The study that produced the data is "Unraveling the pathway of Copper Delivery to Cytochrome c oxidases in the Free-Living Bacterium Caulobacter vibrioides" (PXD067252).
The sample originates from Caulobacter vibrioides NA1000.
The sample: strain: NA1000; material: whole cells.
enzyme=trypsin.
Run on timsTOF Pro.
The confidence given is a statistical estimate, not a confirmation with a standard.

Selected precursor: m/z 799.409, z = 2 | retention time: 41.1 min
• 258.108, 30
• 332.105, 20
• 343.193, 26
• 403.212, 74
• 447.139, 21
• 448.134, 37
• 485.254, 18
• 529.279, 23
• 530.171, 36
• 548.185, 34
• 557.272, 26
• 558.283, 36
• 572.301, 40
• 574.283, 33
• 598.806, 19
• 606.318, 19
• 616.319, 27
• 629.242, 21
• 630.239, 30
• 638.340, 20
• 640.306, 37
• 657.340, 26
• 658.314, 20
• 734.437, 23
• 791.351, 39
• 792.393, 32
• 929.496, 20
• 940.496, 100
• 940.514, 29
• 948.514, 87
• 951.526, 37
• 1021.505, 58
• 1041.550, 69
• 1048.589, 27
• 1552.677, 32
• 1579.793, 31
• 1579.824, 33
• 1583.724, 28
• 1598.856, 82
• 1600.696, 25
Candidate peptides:
1. AADLWTPNLNVPMR: uncertain, 45%
2. AADIWTPNLNVPMR: uncertain, 45%
Matched peaks, taking the likeliest candidate:
• 258.108, 30 b3
• 332.105, 20 unknown
• 343.193, 26 unknown
• 403.212, 74 y3
• 447.139, 21 unknown
• 448.134, 37 unknown
• 485.254, 18 y4-17
• 529.279, 23 a5
• 530.171, 36 unknown
• 548.185, 34 unknown
• 557.272, 26 b5
• 558.283, 36 unknown
• 572.301, 40 unknown
• 574.283, 33 unknown
• 598.806, 19 unknown
• 606.318, 19 unknown
• 616.319, 27 y5
• 629.242, 21 unknown
• 630.239, 30 unknown
• 638.340, 20 unknown
• 640.306, 37 b6-18
• 657.340, 26 unknown
• 658.314, 20 b6
• 734.437, 23 unknown
• 791.351, 39 unknown
• 792.393, 32 unknown
• 929.496, 20 unknown
• 940.496, 100 y8
• 940.514, 29 unknown
• 948.514, 87 unknown
• 951.526, 37 unknown
• 1021.505, 58 unknown
• 1041.550, 69 y9
• 1048.589, 27 unknown
• 1552.677, 32 unknown
• 1579.793, 31 unknown
• 1579.824, 33 unknown
• 1583.724, 28 unknown
• 1598.856, 82 unknown
• 1600.696, 25 unknown